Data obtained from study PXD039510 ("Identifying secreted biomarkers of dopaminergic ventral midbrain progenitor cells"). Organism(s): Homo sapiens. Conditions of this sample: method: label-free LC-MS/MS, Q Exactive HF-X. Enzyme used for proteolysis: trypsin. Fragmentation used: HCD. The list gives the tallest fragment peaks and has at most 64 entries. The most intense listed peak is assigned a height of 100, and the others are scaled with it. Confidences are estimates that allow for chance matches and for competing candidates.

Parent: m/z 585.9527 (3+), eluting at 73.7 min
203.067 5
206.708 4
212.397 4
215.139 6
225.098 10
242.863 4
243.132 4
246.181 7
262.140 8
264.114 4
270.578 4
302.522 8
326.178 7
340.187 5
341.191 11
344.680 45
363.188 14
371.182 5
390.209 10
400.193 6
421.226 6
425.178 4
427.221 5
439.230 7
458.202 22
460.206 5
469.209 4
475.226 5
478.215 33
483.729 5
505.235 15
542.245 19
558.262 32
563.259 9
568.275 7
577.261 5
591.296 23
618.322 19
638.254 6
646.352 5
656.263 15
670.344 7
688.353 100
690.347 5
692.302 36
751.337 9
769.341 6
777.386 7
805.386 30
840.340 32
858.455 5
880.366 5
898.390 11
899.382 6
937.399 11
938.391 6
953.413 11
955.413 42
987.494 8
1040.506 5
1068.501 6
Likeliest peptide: DSQSHTLEGLPLDTDK [99%]
Elemental formula: C73H118N20O30 | Monoisotopic mass: 1754.8323 Da | Matched intensity: 57% | Bonds covered: 10 of 15 | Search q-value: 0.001 | From protein: Dystroglycan 1 (DAG1, Q14118) | Species: Homo sapiens | Neutral mass: 1754.836 Da | Cleavage: one end was not made by the enzyme | Stretches of unproven order: D1-S2, Q3-T6, D15-K16
Annotated peaks:
b2 203.067
internal TL 215.139
internal SH 225.098
internal LE 243.132
y2 262.140
y6++ 344.680
y3 363.188
y8-NH3++ 421.226
internal PLDT 427.221
internal SHTL 439.230
y4-H2O 460.206
b9-H2O++ 469.209
y4 478.215
internal PLDTD 542.245
y5 591.296
b6-H2O 638.254
b6 656.263
y6-H2O 670.344
y6 688.353
b7-H2O 751.337
b7 769.341
y14++ 777.386
y8 858.455
b8-H2O 880.366
b8 898.390
b9-H2O 937.399
b9-NH3 938.391
b9 955.413
y9 987.494
a10 1040.506
b10 1068.501